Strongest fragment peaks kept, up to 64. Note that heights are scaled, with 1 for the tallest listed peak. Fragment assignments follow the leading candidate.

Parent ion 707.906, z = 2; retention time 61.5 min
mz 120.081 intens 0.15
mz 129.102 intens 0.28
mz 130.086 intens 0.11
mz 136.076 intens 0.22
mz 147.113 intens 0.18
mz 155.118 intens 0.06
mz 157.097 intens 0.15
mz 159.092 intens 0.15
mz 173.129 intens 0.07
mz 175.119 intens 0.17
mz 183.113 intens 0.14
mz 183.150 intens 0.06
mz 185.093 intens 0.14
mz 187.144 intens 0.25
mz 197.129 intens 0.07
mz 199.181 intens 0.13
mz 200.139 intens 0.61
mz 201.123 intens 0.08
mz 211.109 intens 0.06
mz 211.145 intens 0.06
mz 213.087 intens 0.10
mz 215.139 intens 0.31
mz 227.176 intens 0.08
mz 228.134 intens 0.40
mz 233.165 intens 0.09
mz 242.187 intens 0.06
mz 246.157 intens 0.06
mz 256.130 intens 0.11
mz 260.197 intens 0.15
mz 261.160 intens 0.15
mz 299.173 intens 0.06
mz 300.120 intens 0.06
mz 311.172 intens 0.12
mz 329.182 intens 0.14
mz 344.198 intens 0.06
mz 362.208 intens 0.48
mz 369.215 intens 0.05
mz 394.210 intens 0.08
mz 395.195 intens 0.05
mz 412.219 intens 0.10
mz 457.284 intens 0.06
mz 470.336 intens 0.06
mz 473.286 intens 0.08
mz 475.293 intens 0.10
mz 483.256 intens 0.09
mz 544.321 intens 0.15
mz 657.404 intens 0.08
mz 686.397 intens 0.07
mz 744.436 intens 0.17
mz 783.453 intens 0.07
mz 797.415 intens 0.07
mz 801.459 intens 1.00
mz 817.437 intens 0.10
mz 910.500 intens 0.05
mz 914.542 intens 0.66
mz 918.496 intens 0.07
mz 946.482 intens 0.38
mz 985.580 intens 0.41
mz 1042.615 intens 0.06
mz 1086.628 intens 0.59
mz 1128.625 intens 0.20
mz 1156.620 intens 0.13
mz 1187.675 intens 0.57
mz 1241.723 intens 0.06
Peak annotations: 173.129 (int. SL-CO), 175.119 (y1), 183.113 (int. SL-H2O), 187.144 (int. LT-CO), 197.129 (int. LT-H2O), 200.139 (a2), 201.123 (int. SL), 211.109 (b2-NH3), 215.139 (int. LT), 228.134 (b2), 246.157 (y2), 299.173 (int. LAN), 311.172 (b3-H2O), 329.182 (b3), 412.219 (b4-H2O), 473.286 (y4), 483.256 (b5-H2O), 544.321 (y5), 657.404 (y6), 744.436 (y7), 783.453 (y8-H2O), 801.459 (y8), 914.542 (y9), 985.580 (y10), 1086.628 (y11), 1187.675 (y12)
Likeliest peptide: NLTTALGSLANIAR
Estimated confidence: confident
Modified residues: none
Molecular formula: C60H107N19O20
Backbone bonds with an ion: 11 of 13
Protein match: Symplekin (SYMPK, Q92797)
Organism: Homo sapiens

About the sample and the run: The analysed material came from Homo sapiens. Sample details: clinical group: histologically normal; time: adult; material: monocytes; extract: basic reversed-phase peptide fractionation; method: basic reversed-phase fractionation, LTQ Orbitrap Elite; fraction: 05. Dissociation method: HCD.